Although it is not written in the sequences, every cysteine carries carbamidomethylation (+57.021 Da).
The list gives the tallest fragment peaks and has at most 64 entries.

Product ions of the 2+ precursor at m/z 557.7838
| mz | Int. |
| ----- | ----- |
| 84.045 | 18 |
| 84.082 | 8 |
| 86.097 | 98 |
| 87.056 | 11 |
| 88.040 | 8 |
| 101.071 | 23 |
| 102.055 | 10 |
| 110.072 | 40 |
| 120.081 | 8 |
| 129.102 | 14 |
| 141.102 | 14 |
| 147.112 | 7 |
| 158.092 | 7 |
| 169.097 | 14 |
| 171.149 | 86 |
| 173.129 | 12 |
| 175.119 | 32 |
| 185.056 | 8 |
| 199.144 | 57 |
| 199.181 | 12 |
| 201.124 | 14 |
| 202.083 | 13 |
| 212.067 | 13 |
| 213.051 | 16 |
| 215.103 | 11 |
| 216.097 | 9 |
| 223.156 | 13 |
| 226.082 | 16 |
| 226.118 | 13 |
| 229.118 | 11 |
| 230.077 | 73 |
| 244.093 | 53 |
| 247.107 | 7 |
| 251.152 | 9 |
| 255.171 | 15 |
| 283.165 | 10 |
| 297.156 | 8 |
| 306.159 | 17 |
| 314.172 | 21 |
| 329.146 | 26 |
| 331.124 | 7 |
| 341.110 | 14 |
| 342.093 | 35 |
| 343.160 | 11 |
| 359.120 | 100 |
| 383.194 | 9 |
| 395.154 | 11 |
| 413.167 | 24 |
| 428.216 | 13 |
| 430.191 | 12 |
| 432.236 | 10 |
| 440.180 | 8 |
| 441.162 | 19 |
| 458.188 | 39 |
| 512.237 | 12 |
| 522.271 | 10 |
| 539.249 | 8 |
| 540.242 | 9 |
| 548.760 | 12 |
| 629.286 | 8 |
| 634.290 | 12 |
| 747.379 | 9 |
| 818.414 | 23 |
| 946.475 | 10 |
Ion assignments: 84.045 (imm. Q-17), 86.097 (imm. L/I), 88.040 (imm. D), 101.071 (imm. Q), 141.102 (a2), 158.092 (y1-17), 169.097 (b2), 175.119 (y1), 297.156 (b3), 432.236 (y3), 522.271 (y9^2), 634.290 (y5), 747.379 (y6), 818.414 (y7), 946.475 (y8)
Putative IDs:
#1 APQALSDWAR [99%]
Elemental formula: C49H75N15O15
Calculated mass: 1113.5567 Da
Mass error: -3.3 ppm
Intensity explained: 23%
Bond coverage: 7 of 9
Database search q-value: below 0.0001
From protein: Iron-containing alcohol dehydrogenase (Pden_2617, A1B5B0)
Location: 318-327
Protein's organism: Paracoccus denitrificans
Order not fixed by the main ion series: S6-D7, W8-A9

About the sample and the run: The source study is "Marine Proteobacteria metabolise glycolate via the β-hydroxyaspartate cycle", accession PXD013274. The origin of the sample is Paracoccus denitrificans PD1222. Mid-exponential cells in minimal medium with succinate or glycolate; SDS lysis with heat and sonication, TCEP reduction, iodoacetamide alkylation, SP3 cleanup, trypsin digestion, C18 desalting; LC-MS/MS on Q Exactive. Experimental condition: strain: PD1222; material: cells; time: mid-exponential phase; extract: SDS lysate, tryptic peptides (SP3). The proteins underwent trypsin digestion. The measurements were made on Q Exactive.